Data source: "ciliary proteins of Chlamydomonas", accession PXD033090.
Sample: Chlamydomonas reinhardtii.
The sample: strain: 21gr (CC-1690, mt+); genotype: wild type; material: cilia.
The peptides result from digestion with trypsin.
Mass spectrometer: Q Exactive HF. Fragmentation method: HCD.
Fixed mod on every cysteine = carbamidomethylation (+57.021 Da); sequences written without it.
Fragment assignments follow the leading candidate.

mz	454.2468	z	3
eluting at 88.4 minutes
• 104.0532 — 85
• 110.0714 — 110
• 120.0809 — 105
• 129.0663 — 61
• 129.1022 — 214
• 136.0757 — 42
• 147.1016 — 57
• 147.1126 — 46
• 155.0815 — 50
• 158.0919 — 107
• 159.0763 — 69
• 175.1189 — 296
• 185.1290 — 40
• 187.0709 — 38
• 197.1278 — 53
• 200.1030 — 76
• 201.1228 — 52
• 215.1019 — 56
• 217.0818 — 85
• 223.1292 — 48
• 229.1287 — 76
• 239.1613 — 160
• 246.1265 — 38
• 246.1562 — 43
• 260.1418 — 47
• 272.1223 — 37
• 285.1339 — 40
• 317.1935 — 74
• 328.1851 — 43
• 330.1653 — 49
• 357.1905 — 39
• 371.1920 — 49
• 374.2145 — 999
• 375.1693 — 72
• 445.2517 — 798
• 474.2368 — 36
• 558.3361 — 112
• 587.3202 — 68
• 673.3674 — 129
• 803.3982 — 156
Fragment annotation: immonium M (104.0532), internal-AG (129.0663), y(1)-NH3 (158.0919), y(1) (175.1189), internal-LA (185.1290), internal-AGA (200.1030), internal-DV (215.1019), internal-TD (217.0818), y(5)++ (223.1292), y(2)-NH3 (229.1287), y(2) (246.1562), b(2) (260.1418), y(3) (317.1935), internal-DVL (328.1851), internal-LTD (330.1653), y(4)-NH3 (357.1905), y(4) (374.2145), b(3) (375.1693), y(5) (445.2517), b(4) (474.2368), y(6) (558.3361), b(5) (587.3202), y(7) (673.3674), b(7) (803.3982)
Matches: {"MKDVLTDLAGAAR": "98%"}
Mods: none
Elemental formula: C57H101N17O19S
Calculated monoisotopic mass: 1359.7180 Da
Precursor mass error: +0.4 ppm
Bonds covered: 11 of 12
Observed mass: 1359.719 Da
Peptide ends: one end was not made by the enzyme
Residues the ladder does not order: M1-K2